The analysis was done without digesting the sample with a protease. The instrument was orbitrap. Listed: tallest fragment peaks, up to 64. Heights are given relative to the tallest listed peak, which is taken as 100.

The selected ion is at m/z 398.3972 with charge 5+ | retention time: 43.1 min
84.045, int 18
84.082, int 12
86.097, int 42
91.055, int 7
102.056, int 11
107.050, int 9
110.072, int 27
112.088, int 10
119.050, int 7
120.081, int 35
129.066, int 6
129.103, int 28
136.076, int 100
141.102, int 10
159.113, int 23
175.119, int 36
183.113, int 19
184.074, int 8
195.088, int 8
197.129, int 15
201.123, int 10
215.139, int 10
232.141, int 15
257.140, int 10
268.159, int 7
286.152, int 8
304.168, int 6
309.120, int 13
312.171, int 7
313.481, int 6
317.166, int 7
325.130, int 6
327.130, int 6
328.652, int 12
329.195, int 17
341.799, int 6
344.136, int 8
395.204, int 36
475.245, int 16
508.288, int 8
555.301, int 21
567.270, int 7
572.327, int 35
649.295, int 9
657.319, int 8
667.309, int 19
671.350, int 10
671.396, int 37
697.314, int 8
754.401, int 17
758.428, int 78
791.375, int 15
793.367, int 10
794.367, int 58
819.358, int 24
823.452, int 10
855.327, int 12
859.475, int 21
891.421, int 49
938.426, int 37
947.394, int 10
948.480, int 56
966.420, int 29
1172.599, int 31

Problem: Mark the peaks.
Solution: y1 = 175.119 | y2 = 232.141 | y3 = 329.195 | y5 = 572.327 | y6 = 671.396 | y7 = 758.428 | y8 = 859.475 | b6++ = 328.652 | b7 = 819.358 | b8 = 966.420 | y3-NH3 = 312.171 | y5-NH3 = 555.301 | a8 = 938.426 | H immonium = 110.072 | R-NH3 immonium = 112.088 | F immonium = 120.081 | Y immonium = 136.076

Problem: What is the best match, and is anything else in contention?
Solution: GSHSMRYFYTSVSRPGR [0.99]

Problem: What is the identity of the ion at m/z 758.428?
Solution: m/z 758.428 is assigned as y7, that is, the last 7 residues (SVSRPGR), charge 1+.

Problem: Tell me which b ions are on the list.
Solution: b6, b7 and b8.

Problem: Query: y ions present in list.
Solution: y1, y2, y3, y5, y6, y7 and y8.